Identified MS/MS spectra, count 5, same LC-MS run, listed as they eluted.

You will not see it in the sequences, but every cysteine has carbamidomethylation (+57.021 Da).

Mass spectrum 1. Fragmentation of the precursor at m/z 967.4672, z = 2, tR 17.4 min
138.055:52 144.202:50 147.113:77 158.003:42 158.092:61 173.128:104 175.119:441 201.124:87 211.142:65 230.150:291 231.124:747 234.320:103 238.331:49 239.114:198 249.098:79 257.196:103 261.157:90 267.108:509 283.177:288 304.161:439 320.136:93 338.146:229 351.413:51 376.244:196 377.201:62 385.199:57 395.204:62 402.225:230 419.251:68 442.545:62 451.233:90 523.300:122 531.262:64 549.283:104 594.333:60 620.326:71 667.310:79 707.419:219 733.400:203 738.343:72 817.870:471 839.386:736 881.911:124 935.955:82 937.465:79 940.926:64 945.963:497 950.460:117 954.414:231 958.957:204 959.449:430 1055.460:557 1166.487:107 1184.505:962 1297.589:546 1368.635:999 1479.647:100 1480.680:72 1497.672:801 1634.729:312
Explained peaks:
- y1-NH3, 158.092
- y1, 175.119
- internal HE-CO, 239.114
- internal HE-H2O, 249.098
- internal HE, 267.108
- b2-NH3, 283.177
- y2, 304.161
- internal HEA-H2O, 320.136
- internal HEA, 338.146
- internal KHE, 395.204
- b3-H2O, 419.251
- internal HEAI, 451.233
- b4-NH3, 549.283
- y5, 667.310
- b6-NH3, 733.400
- y6, 738.343
- y14++, 817.870
- y7, 839.386
- y15++, 881.911
- y8, 954.414
- parent-NH3++, 958.957
- y9, 1055.460
- y10-H2O, 1166.487
- y10, 1184.505
- y11, 1297.589
- y12, 1368.635
- y13-H2O, 1479.647
- y13, 1497.672
- y14, 1634.729
Leading candidate: (+43.01)-KKHEAIETDTAAYEER
Match probability: 99%
Modifications: carbamylation on the N-terminus | Chemical formula: C81H128N24O31 | Precursor error: +1.1 ppm | Bond coverage: 13 of 15 | Protein match: Spectrin beta chain, erythrocytic (SPTB, P11277) | Protein positions: 462-477

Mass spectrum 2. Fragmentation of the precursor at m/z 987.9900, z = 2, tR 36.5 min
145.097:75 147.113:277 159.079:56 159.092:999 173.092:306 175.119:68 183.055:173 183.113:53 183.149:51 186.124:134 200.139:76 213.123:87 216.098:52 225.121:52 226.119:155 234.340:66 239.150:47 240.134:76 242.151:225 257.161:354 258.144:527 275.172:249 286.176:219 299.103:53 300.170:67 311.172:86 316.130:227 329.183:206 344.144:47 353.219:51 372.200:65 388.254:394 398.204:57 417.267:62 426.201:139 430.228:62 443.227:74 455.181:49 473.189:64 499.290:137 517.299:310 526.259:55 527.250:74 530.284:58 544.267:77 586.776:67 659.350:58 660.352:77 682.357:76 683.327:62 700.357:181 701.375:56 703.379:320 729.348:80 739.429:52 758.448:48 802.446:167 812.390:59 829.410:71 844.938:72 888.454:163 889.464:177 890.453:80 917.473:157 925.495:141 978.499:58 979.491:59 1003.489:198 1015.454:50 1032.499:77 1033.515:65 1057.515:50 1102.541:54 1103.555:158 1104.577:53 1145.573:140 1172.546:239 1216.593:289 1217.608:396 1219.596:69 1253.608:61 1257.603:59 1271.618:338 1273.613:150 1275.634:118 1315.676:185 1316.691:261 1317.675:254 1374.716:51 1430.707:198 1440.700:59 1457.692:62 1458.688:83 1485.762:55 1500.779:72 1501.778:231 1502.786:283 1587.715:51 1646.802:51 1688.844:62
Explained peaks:
- y1, 147.113
- immonium W, 159.092
- b2-NH3, 183.113
- b2, 200.139
- internal NT, 216.098
- internal LQ, 242.151
- y2-H2O, 257.161
- y2-NH3, 258.144
- y2, 275.172
- b3-H2O, 311.172
- internal WE, 316.130
- b3, 329.183
- internal LDD, 344.144
- y3, 388.254
- b4-NH3, 426.201
- b4, 443.227
- internal ELDD, 473.189
- y4-H2O, 499.290
- y4, 517.299
- b5-H2O, 526.259
- b5-NH3, 527.250
- b5, 544.267
- b11++, 586.776
- b7-H2O, 682.357
- b7-NH3, 683.327
- b7, 700.357
- y5, 703.379
- b13++, 729.348
- y6, 802.446
- b8-NH3, 812.390
- b8, 829.410
- y7, 917.473
- parent-H2O++, 978.499
- y8, 1032.499
- b10, 1057.515
- y9, 1145.573
- b11, 1172.546
- b12-H2O, 1253.608
- y10-NH3, 1257.603
- b12, 1271.618
- y12, 1430.707
- b13, 1457.692
- b13 iso1, 1458.688
Leading candidate: KAENTGVELDDVWELQK as its M+1 isotope
Match probability: 90%
Modifications: none | Chemical formula: C86H136N22O31 | Bond coverage: 14 of 16 | Protein match: Spectrin alpha chain, erythrocytic 1 (SPTA1, P02549) | Protein positions: 1102-1118

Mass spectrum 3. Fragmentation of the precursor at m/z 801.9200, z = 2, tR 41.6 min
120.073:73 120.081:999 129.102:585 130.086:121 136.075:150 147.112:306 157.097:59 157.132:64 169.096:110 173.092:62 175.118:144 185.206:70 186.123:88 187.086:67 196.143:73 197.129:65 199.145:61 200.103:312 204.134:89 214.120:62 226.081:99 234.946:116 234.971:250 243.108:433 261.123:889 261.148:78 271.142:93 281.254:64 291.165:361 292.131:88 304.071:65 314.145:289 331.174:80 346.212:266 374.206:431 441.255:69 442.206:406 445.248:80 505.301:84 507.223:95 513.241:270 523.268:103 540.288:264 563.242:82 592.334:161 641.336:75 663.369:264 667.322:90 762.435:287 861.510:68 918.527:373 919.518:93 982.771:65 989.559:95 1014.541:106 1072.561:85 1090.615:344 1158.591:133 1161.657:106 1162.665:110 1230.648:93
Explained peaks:
- y1-H2O, 129.102
- y1-NH3, 130.086
- y1, 147.112
- y2-H2O, 186.123
- b2, 200.103
- y2, 204.134
- y3, 291.165
- b3, 314.145
- b4, 442.206
- y5, 505.301
- b5, 513.241
- y6, 592.334
- y7, 663.369
- b7-H2O, 667.322
- y8, 762.435
- y9, 861.510
- y10, 918.527
- y11, 989.559
- y12, 1090.615
- y13, 1161.657
- y13 iso1, 1162.665
Leading candidate: (+43.01)-GVNQATAGVVASTISGK
Match probability: 90%
Modifications: carbamylation on the N-terminus | Chemical formula: C66H115N21O25 | Precursor error: -7.4 ppm | Bond coverage: 14 of 16 | Protein match: Huntingtin-interacting protein 1 (HIP1, O00291) | Protein positions: 941-957

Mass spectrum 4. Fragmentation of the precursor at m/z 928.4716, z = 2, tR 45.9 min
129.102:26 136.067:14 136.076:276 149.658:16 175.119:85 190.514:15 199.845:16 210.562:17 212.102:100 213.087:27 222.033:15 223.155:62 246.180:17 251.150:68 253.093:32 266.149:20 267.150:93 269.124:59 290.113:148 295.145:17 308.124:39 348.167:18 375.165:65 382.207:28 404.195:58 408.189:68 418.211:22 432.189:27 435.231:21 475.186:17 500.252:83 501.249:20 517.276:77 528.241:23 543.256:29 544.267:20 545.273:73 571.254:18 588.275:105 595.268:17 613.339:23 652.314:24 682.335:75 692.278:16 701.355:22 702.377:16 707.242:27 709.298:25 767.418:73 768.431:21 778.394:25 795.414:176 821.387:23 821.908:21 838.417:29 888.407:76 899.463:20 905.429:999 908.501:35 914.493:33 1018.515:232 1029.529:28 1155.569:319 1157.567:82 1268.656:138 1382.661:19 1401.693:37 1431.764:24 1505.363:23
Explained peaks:
- a1, 129.102
- immonium Y, 136.076
- y1, 175.119
- internal PN, 212.102
- internal LH-CO, 223.155
- internal LH, 251.150
- internal GPN, 269.124
- internal PNY, 375.165
- b4-NH3, 408.189
- y3-NH3, 418.211
- internal GPNY, 432.189
- y3, 435.231
- y8-NH3++, 501.249
- b5-NH3, 571.254
- b5, 588.275
- y4, 595.268
- y5-NH3, 692.278
- b6, 701.355
- y5, 709.298
- b7-NH3, 821.387
- y13++, 821.908
- b7, 838.417
- y7-NH3, 888.407
- y7, 905.429
- y8, 1018.515
- y9, 1155.569
- y10, 1268.656
Leading candidate: (+43.01)-LGPNYLHIPVNCPYR
Match probability: 99%
Modifications: carbamylation on the N-terminus | Chemical formula: C84H126N24O22S | Precursor error: +4.7 ppm | Bond coverage: 9 of 14 | Protein match: Catalase (CAT, P04040) | Protein positions: 366-380

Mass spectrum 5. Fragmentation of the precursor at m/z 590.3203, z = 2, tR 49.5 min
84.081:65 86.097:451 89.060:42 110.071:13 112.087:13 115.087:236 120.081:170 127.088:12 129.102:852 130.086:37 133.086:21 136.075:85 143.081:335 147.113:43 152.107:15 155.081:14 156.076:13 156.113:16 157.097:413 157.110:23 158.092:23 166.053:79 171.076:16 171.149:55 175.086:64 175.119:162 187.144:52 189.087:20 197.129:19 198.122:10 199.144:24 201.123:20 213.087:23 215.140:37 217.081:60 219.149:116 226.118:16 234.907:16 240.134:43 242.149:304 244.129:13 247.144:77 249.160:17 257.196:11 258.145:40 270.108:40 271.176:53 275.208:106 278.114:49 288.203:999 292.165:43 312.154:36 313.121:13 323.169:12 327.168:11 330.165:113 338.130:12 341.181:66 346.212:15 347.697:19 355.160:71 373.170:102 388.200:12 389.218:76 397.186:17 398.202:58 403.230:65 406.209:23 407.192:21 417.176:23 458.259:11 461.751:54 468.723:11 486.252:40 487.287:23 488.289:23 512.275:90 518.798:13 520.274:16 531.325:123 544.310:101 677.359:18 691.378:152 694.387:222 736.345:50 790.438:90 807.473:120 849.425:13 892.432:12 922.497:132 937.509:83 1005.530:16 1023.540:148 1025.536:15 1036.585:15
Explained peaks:
- immonium K-NH3, 84.081
- immonium L/I, 86.097
- immonium R-NH3, 112.087
- a1, 129.102
- immonium Y, 136.075
- b1, 157.097
- y1-H2O, 157.110
- y1-NH3, 158.092
- y1, 175.119
- internal TD-CO, 189.087
- internal TD, 217.081
- b2-H2O, 240.134
- internal KD, 244.129
- b2, 258.145
- y2-NH3, 271.176
- y2, 288.203
- internal YK, 292.165
- internal TDL-H2O, 312.154
- internal TDL, 330.165
- y5++, 347.697
- b3-H2O, 355.160
- b3, 373.170
- y3, 403.230
- internal YKD, 407.192
- a4, 458.259
- y7++, 461.751
- b4, 486.252
- y8++, 512.275
- internal DLYK, 520.274
- y4, 531.325
- y5-NH3, 677.359
- y5, 694.387
- y6-NH3, 790.438
- y6, 807.473
- b7, 892.432
- y7, 922.497
- b8, 1005.530
- y8, 1023.540
Leading candidate: (+43.01)-ITDLYKDLR
Match probability: 99%
Modifications: carbamylation on the N-terminus | Chemical formula: C52H86N14O17 | Precursor error: -3.0 ppm | Bond coverage: 8 of 8 | Protein match: Spectrin beta chain, erythrocytic (SPTB, P11277) | Protein positions: 75-83

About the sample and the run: organism=Homo sapiens. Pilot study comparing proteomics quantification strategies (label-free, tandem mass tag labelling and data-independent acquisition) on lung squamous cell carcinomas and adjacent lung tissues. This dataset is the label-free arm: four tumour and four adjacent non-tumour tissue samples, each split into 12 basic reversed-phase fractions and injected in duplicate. The protease here was trypsin. The technique used to fragment the peptides was HCD.